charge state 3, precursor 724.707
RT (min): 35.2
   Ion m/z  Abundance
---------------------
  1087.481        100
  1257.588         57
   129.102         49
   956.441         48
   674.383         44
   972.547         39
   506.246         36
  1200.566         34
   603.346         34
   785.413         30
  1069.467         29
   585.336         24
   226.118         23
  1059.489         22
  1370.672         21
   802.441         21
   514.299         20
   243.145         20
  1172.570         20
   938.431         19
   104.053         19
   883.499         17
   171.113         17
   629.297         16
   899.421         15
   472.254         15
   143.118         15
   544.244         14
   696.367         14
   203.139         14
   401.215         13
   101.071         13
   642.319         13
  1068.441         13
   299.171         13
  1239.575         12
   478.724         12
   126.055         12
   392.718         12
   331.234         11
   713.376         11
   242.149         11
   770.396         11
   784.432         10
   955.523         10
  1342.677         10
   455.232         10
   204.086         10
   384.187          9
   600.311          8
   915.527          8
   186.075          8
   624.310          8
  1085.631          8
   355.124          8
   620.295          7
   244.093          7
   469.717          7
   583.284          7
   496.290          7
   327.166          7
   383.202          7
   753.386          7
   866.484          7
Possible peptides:
- EDQLRAGEGMIGLQAGTNKLA (prob. 0.99)
PTMs: none; Monoisotopic mass: 2171.1005 Da; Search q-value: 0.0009; Precursor neutral mass: 2171.099 Da
Peak assignments:
101.071  Imm-Q
104.053  Imm-M
143.118  int IG-CO
171.113  int IG
203.139  y2
242.149  int QL
243.145  int NK
244.093  int DQ
299.171  int GLQ
331.234  y3
355.124  b3-H2O
392.718  y8-H2O²⁺
401.215  int GTNK
469.717  b9-H2O²⁺
478.724  b9²⁺
544.244  b10²⁺
585.336  y6-H2O
603.346  y6
620.295  b12-H2O²⁺
624.310  b5-H2O
629.297  b12²⁺
642.319  b5
674.383  y7
784.432  y8-H2O
785.413  y8-NH3
802.441  y8
899.421  b8
915.527  y9
938.431  b9-H2O
955.523  y10-NH3
956.441  b9
972.547  y10
1059.489  a10
1069.467  b10-H2O
1085.631  y11
1087.481  b10
1172.570  a11
1200.566  b11
1239.575  b12-H2O
1257.588  b12
1342.677  a13
1370.672  b13

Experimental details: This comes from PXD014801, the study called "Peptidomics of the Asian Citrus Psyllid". The biological material was derived from Diaphorina citri. No enzymatic digestion preceded the measurement of these peptides. Instrument for these spectra: Orbitrap Fusion Lumos.